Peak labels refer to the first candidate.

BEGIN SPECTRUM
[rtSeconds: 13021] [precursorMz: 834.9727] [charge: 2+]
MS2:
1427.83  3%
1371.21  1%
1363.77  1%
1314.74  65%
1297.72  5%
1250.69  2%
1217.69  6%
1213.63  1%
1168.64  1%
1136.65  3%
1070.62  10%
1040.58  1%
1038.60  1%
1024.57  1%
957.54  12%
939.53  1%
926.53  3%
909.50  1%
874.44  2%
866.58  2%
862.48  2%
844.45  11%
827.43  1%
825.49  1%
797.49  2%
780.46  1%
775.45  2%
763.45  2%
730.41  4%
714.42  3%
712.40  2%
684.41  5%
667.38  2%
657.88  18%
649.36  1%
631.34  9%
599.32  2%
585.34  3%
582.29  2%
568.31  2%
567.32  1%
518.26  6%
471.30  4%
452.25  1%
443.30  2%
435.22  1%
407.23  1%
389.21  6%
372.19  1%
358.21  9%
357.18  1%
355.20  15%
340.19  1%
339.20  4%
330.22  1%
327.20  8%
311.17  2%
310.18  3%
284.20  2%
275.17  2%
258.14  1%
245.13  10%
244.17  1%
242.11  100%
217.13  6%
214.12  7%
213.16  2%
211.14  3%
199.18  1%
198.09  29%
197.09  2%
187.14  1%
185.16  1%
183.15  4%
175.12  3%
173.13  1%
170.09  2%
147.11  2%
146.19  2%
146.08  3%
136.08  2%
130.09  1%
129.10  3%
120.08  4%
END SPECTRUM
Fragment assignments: {"b2": 242.11, "y11": 1314.74, "y11^2": 657.88, "b3": 355.20, "y8": 957.54, "y7": 844.45, "y9": 1070.62, "internal PF": 245.13, "y5": 631.34, "internal IPF": 358.21, "a3": 327.20, "a2": 214.12, "y10": 1217.69, "internal PF-CO": 217.13, "y4": 518.26, "y3": 389.21, "a6": 684.41, "y11-NH3": 1297.72, "y6": 730.41, "internal IP-CO": 183.15, "imm(F)": 120.08, "internal IPFL": 471.30, "internal IP": 211.14, "y1-H2O": 129.10, "internal PFLLN": 585.34, "y12": 1427.83, "y12^2": 714.42, "b5": 599.32, "y1": 147.11, "a7": 797.49, "b6": 712.40, "internal VL": 213.16, "y2": 275.17, "b5-NH3": 582.29, "internal VL-CO": 185.16, "b8": 939.53, "b4-NH3": 435.22, "b4": 452.25, "y11-NH3^2": 649.36, "b9": 1038.60, "y7-NH3": 827.43, "y3-NH3": 372.19, "y2-NH3": 258.14, "b7": 825.49, "y1-NH3": 130.09, "internal LEN": 357.18}
Candidates:
* (+26)-TNIPFLLNVLENQK (75%)
* anything else (25%)
Precursor neutral mass: 1667.931 Da

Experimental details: The origin of the sample is Drosophila melanogaster. Protein digestion was performed with trypsin. MS instrument: Q Exactive Plus | fragmentation: HCD.